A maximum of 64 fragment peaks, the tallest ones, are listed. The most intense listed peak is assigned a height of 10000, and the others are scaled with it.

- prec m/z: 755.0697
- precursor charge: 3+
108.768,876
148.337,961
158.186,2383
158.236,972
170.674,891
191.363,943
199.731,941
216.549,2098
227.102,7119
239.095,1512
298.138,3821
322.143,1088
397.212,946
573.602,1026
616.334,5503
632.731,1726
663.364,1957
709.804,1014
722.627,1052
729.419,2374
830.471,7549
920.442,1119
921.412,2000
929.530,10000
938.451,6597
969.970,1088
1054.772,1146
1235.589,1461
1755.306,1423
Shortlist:
1. VLNGPEGDGVPEAVVTLNNQIK [90%]
Error: +0.7 ppm; Cleavages seen: 6 of 21; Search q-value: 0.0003; Observed mass: 2262.187 Da; Order not shown by the fragments: V1-V10, P11-A13, N18-K22
Interpreted peaks: 227.102 PE internal | 298.138 PEA internal | 616.334 y5 | 663.364 y12(2+) | 729.419 y6 | 830.471 y7 | 920.442 b10-18 | 921.412 b10-17 | 929.530 y8 | 938.451 b10 | 1235.589 b13

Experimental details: Sample species: Homo sapiens. The sample: strain: HEK293; material: nuclear extract; extract: biotinylated RNA oligonucleotide pull-down. The protease here was trypsin. The spectra were recorded on Q Exactive. Fragment m/z values are singly charged equivalents where a charge could be assigned, and as recorded otherwise.